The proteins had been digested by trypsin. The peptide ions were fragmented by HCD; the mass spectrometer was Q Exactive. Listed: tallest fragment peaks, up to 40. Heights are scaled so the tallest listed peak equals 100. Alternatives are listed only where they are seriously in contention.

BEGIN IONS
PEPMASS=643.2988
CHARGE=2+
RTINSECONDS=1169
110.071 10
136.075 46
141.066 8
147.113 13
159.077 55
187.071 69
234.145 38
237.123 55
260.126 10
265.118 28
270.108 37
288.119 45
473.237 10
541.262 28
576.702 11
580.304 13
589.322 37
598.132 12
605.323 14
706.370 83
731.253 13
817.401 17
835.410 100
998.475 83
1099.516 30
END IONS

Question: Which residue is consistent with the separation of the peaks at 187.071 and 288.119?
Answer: Subtraction gives 101.048, which matches the residue mass of threonine (T) (101.048).

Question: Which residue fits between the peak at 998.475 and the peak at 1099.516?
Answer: Difference 101.041, in line with threonine (T) (residue mass 101.048).

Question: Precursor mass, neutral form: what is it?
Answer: Multiplying (m/z − 1.00728) by 2 gives a neutral mass of 1284.583 Da.

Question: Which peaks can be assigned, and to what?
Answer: {"147.113": "y1", "234.145": "y2", "605.323": "y4", "706.370": "y5", "835.410": "y6", "998.475": "y7", "1099.516": "y8", "187.071": "b2", "288.119": "b3", "817.401": "y6-H2O", "541.262": "y8-H2O++", "270.108": "b3-H2O", "159.077": "a2", "260.126": "a3", "237.123": "int(TY-CO)", "265.118": "int(TY)", "473.237": "int(ETK[GG])", "136.075": "immonium Y"}

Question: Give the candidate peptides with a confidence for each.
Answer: DATYETK[GG]ESK
Match probability: 99%

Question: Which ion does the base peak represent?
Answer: The ion y6 accounts for m/z 835.410: the last 6 residues (ETKESK), charge 1+.